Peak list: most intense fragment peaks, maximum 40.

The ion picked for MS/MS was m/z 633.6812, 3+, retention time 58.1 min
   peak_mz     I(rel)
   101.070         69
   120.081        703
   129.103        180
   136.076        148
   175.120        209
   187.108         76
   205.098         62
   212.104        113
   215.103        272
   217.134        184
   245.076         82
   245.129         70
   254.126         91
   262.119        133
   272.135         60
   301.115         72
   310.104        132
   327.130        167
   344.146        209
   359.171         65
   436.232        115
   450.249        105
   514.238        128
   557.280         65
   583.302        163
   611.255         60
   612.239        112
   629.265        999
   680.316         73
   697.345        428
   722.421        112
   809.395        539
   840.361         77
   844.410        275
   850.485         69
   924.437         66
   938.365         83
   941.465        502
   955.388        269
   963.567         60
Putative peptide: FGGADTLATSYTLAAALKK
Confidence: 60%
Other candidates: another sequence or form, 40%
Observed mass: 1898.022 Da
Explained peaks: immonium F 120.08 | y1-H2O+ 129.10 | immonium Y 136.08 | b3+ 262.12 | b2+ 205.10
Another precursor seems to contribute: NRNEDPNDPFNFFNR (3+, m/z 632.62): y1+ 175.12 | y3+ 436.23 | b4+ 514.24 | y4+ 583.30 | b5+ 629.27 | y5+ 697.35 | b7+ 840.36 | y6+ 844.41 | y7+ 941.47 | b8+ 955.39

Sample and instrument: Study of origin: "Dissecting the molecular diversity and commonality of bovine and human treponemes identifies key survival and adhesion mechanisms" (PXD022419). Comparative genomics of bovine digital dermatitis treponemes, human treponemes and a bovine gastrointestinal treponeme, supported by shotgun proteomics of the sequenced strains grown in routine culture. Proteomes were used to confirm expression of genes unique to bovine strains, such as the phosphate utilisation cluster and the mannuronic acid sugar pathway. Experimental condition: material: cell pellet. Cleaved with trypsin. Spectra from Q Exactive.